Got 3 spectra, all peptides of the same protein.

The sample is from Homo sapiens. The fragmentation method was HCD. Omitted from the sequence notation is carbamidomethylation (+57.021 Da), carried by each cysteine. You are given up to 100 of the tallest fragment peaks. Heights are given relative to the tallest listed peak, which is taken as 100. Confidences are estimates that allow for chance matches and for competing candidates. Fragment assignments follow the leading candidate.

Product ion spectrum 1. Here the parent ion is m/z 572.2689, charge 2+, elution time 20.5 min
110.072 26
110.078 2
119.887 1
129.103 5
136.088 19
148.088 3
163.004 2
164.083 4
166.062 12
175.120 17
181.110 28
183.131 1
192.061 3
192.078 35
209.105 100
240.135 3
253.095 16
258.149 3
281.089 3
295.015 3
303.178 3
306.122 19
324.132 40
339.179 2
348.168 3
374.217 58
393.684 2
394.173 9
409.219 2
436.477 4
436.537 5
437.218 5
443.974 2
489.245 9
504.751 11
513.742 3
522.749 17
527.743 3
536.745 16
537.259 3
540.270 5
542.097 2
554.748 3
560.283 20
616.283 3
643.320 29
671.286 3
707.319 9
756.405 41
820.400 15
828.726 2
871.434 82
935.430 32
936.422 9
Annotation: 175.12 (y(1)), 303.18 (y(2)), 374.22 (y(3)), 489.25 (y(4)), 560.28 (y(5)), 707.32 (y(6)), 820.40 (y(7)), 935.43 (y(8)), 536.75 (y(9) 2+), 209.11 (b(2)), 324.13 (b(3)), 437.22 (b(4)), 643.32 (y(6)-CH4SO), 756.41 (y(7)-CH4SO), 871.43 (y(8)-CH4SO), 504.75 (y(9)-CH4SO 2+), 527.74 (y(9)-H2O 2+), 306.12 (b(3)-H2O), 181.11 (a(2)), 409.22 (a(4)), 540.27 (precursor-CH4SO 2+), 253.10 (HD internal), 110.07 (imm(H))
Best hit: AHDLM(+15.99)ADAQR
Chance of being right: 0.99

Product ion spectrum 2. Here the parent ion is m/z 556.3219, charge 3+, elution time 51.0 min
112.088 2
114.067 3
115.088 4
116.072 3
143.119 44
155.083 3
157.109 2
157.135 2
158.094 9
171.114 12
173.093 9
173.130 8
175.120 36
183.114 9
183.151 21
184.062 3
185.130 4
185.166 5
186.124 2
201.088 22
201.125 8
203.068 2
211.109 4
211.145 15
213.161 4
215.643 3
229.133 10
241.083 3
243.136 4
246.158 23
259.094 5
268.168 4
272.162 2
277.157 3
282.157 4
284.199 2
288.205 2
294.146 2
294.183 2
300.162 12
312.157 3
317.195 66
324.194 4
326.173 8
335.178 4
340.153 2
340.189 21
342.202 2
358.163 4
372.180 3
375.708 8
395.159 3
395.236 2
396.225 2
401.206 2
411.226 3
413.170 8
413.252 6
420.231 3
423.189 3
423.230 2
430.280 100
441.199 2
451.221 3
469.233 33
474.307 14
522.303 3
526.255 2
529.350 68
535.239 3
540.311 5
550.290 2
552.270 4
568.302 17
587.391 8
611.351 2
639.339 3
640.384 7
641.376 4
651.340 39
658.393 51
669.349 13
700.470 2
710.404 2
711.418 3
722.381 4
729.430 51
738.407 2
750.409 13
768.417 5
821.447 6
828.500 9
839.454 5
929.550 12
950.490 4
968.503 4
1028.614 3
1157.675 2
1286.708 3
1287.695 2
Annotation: 175.12 (y(1)), 246.16 (y(2)), 317.20 (y(3)), 430.28 (y(4)), 215.64 (y(4) 2+), 529.35 (y(5)), 658.39 (y(6)), 729.43 (y(7)), 828.50 (y(8)), 929.55 (y(9)), 1028.61 (y(10)), 1286.71 (y(12)), 171.11 (b(2)), 268.17 (b(3)), 639.34 (b(6)), 738.41 (b(7)), 839.45 (b(8)), 157.11 (y(1)-H2O), 158.09 (y(1)-NH3), 229.13 (y(2)-NH3), 413.25 (y(4)-NH3), 640.38 (y(6)-H2O), 711.42 (y(7)-H2O), 821.45 (b(8)-H2O), 143.12 (a(2)), 157.14 (LA-CO internal), 173.09 (AE-CO internal), 173.13 (VT-CO internal), 183.11 (VT-H2O internal), 183.15 (LP-CO internal), 185.13 (LA internal), 185.17 (VL-CO internal), 201.09 (AE internal), 201.13 (VT internal), 211.15 (LP internal), 213.16 (VL internal), 241.08 (EE-H2O internal), 243.14 (LE internal), 259.09 (EE internal), 272.16 (TVA internal), 284.20 (VLA internal), 324.19 (EVL-H2O internal), 340.15 (EEV-H2O internal), 340.19 (PLE internal), 342.20 (EVL internal), 358.16 (EEV internal), 372.18 (LEE internal), 401.21 (TVAE internal), 469.23 (PLEE internal), 568.30 (PLEEV internal), 669.35 (PLEEVT internal), 112.09 (imm(R-NH3))
Best hit: GLPLEEVTVAEVLAAR
Chance of being right: 0.99

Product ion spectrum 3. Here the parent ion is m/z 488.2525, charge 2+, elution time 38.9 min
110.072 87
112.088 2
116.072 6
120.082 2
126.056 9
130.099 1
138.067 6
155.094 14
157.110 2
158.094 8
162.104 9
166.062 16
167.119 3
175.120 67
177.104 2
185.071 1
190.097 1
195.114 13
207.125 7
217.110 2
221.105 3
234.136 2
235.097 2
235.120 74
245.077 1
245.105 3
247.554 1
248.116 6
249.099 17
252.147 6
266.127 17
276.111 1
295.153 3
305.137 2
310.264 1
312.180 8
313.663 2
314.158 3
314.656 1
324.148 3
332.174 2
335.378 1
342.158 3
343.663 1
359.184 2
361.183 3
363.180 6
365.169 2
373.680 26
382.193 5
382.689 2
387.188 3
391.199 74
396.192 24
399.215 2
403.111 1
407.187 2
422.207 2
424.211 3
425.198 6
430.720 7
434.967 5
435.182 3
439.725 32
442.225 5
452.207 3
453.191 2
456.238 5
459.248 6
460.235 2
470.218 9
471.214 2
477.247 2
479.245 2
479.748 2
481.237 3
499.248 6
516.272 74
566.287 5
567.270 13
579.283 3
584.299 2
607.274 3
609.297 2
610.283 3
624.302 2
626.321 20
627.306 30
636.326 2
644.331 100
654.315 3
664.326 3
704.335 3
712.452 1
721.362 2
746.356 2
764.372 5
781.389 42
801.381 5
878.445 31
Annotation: 175.12 (y(1)), 312.18 (y(2)), 459.25 (y(3)), 516.27 (y(4)), 644.33 (y(5)), 781.39 (y(6)), 391.20 (y(6) 2+), 878.45 (y(7)), 439.73 (y(7) 2+), 195.11 (b(2)), 332.17 (b(3)), 460.24 (b(4)), 664.33 (b(6)), 801.38 (b(7)), 157.11 (y(1)-H2O), 158.09 (y(1)-NH3), 295.15 (y(2)-NH3), 627.31 (y(5)-NH3), 382.69 (y(6)-NH3 2+), 177.10 (b(2)-H2O), 442.23 (b(4)-H2O), 499.25 (b(5)-H2O), 167.12 (a(2)), 636.33 (a(6)), 479.25 (precursor-H2O 2+), 207.13 (PH-CO internal), 235.12 (PH internal), 266.13 (HQ internal), 342.16 (GFH internal), 363.18 (PHQ internal), 470.22 (HQGF internal), 567.27 (PHQGF internal), 704.34 (PHQGFH internal), 110.07 (imm(H)), 112.09 (imm(R-NH3)), 120.08 (imm(F)), 479.75 (precursor-H2O 2+ isotope)
Best hit: PPHQGFHR
Chance of being right: 0.99

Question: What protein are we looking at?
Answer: Arylsulfatase A (ARSA, P15289).

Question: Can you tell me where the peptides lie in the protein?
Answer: GLPLEEVTVAEVLAAR (99-114), PPHQGFHR (136-143), AHDLMADAQR (205-214).

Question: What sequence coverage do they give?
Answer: 34 of 507 amino acid residues (7%).